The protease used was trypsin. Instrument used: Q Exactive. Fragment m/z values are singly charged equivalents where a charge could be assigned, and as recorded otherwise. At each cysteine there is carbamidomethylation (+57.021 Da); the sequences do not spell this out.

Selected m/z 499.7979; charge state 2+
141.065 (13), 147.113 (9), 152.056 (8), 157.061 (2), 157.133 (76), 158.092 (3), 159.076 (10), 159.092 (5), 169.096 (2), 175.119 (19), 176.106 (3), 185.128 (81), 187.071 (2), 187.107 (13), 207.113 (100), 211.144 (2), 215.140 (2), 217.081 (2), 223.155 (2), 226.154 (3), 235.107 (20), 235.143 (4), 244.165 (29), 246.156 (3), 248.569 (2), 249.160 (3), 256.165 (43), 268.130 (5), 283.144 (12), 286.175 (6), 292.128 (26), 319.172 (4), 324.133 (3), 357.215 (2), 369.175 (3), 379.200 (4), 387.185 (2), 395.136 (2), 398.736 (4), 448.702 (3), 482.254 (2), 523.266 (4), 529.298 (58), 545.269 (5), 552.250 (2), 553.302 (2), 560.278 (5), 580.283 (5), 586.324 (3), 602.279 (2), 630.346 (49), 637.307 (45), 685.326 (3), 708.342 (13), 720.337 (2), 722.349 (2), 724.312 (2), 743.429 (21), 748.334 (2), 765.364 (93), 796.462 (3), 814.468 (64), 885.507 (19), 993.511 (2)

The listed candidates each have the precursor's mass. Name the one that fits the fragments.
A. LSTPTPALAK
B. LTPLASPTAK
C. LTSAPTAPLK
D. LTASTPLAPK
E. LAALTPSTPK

Final answer: E, LAALTPSTPK. The b and y ion matches total 2 for A, 3 for B, 3 for C, 6 for D and 9 for E.

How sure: almost certain
Peak annotations: b2 (185.128) | a2 (157.133) | y8 (814.468) | y5 (529.298) | y6 (630.346) | b3 (256.165) | y2 (244.165) | y7 (743.429) | y9 (885.507) | y1 (147.113) | int. ALT (286.175) | y8-H2O++ (398.736) | y2-H2O (226.154) | y8-H2O (796.462) | int. AALT (357.215) | int. TPST (387.185) | int. LT (215.140)